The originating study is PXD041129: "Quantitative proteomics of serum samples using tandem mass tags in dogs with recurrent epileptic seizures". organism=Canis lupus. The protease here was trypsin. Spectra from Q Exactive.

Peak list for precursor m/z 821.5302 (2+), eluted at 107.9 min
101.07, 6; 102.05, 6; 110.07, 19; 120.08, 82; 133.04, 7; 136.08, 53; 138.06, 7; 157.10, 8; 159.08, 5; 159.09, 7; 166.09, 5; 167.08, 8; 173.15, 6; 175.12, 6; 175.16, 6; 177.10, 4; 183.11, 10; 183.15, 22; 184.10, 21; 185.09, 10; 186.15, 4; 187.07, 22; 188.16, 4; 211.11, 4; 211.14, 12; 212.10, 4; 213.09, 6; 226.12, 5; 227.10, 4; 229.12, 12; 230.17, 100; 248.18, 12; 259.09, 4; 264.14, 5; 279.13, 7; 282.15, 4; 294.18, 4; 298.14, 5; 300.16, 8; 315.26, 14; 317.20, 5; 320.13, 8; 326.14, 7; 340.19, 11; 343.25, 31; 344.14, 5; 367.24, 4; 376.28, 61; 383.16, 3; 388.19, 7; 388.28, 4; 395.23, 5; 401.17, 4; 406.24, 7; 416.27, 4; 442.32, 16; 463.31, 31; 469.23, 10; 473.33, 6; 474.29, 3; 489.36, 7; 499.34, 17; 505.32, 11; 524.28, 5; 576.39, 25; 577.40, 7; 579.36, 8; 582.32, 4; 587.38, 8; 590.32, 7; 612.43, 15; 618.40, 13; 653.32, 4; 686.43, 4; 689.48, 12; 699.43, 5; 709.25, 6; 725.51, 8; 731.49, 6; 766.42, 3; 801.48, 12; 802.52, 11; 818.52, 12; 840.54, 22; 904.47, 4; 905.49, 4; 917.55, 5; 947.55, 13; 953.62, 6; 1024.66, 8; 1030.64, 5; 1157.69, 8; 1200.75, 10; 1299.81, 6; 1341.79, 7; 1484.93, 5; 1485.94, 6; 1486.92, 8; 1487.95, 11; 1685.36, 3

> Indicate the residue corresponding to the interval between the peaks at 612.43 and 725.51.
The two peaks differ by 113.08; this matches leucine or isoleucine (L/I), residue mass 113.08.

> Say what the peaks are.
230.17 -> tag ion, 376.28 -> y1, 343.25 -> b1, 840.54 -> b6, 499.34 -> b3, 442.32 -> b2, 612.43 -> b4, 315.26 -> a1, 618.40 -> y3, 802.52 -> y5, 505.32 -> y2, 1200.75 -> y9, 1024.66 -> b8, 300.16 -> internal DLA, 725.51 -> b5, 953.62 -> b7, 102.05 -> imm. E, 1299.81 -> y10, 1030.64 -> y7, 917.55 -> y6

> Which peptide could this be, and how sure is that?
[+229.1629]-LVGLLDLALEK[+229.1629] 99%

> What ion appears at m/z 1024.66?
You are looking at b8 at m/z 1024.66, which corresponds to the first 8 residues (LVGLLDLA), charge 1+.

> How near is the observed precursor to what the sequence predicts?
The mass error is -1.5 ppm, as the calculated m/z is 821.5314.

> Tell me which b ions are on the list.
b1, b2, b3, b4, b5, b6, b7 and b8.